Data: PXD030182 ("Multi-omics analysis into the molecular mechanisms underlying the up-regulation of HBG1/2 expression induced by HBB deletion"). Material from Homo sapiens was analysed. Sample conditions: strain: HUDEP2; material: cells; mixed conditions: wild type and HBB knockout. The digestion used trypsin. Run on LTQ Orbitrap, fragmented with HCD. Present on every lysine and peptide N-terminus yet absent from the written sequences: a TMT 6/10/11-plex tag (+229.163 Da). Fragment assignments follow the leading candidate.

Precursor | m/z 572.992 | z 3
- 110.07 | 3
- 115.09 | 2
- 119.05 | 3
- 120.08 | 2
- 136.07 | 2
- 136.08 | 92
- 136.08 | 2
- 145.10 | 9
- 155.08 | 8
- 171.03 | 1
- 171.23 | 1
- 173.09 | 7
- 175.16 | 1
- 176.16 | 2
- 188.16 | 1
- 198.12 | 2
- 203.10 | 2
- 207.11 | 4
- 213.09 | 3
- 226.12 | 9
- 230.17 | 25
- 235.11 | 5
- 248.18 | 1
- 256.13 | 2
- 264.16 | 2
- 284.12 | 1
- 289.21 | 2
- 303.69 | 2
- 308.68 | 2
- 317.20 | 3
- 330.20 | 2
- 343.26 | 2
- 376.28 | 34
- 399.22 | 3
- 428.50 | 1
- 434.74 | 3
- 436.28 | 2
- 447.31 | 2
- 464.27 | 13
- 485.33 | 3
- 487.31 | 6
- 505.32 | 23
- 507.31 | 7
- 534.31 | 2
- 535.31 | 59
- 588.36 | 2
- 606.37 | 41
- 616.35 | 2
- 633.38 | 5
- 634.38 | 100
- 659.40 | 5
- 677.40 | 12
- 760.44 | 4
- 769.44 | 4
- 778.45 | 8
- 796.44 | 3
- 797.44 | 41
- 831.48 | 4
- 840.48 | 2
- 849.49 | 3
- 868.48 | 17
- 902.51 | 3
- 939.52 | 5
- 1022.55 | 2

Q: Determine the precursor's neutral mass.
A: By the relation M = (m/z − 1.00728) × 3, M is 1715.954 Da.

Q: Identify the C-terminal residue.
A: Residue: lysine (K).

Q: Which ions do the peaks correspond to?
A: b_4 = 634.38 | Y immonium = 136.08 | b_3 = 535.31 | b_5 = 797.44 | y_3 = 606.37 | y_1 = 376.28 | whole tag = 230.17 | y_2 = 505.32 | b_6 = 868.48 | b_2 = 464.27 | y_4 = 677.40 | internal-AT-CO = 145.10 | y_5 = 778.45 | internal-AT-H2O = 155.08 | internal-AT = 173.09 | a_3 = 507.31 | y_2-H2O = 487.31 | internal-YA = 235.11 | y_4-H2O = 659.40 | b_7 = 939.52 | internal-YA-CO = 207.11 | y_5-H2O = 760.44 | y_6-H2O = 831.48 | a_5 = 769.44 | b_1 = 317.20 | y_6 = 849.49 | y_7-H2O = 902.51 | y_4-H2O++ = 330.20 | F immonium = 120.08 | y_3-H2O = 588.36 | b_8-H2O = 1022.55 | y_3++ = 303.69 | a_2 = 436.28 | a_1 = 289.21 | a_6 = 840.48

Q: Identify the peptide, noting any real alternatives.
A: SFAVYAATATEK (high, 99%)

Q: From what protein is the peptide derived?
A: Pleckstrin homology domain-containing family F member 2 (PLEKHF2, Q9H8W4), residues 108 to 119.

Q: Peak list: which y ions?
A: y1, y2, y3, y4, y5 and y6.

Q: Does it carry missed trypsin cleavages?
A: No site was missed.